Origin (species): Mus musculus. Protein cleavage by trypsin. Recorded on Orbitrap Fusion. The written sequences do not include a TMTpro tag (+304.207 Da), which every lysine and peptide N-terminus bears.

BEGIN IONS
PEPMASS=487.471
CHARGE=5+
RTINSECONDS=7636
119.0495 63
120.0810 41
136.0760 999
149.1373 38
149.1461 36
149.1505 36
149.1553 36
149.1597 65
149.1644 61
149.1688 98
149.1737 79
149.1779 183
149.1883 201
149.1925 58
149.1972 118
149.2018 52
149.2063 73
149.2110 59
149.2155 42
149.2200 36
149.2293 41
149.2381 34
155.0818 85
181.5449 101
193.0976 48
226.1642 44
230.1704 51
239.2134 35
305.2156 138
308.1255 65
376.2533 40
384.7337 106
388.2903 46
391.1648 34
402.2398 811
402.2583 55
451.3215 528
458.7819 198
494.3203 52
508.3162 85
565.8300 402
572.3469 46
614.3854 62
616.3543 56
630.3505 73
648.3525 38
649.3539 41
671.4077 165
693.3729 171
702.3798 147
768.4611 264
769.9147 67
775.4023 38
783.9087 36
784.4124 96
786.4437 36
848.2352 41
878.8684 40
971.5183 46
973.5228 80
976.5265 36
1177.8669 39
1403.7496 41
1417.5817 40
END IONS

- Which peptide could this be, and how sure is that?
  1. AGRVDLVDESGYVPGYK: 99%

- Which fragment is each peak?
  136.08 Imm-Y
155.08 internal PG
226.16 y1++
305.22 cleaved tag
308.13 internal SGY
376.25 b1+
384.73 y4++
402.24 b5++
451.32 y1+
458.78 b6++
508.32 b7++
565.83 b8++
572.35 b3-NH3+
614.39 y2+
630.35 b9++
671.41 y3+
693.37 b11-H2O++
702.38 b11++
768.46 y4+
775.40 b12-NH3++
783.91 b12++
786.44 b5-NH3+
1403.75 b11+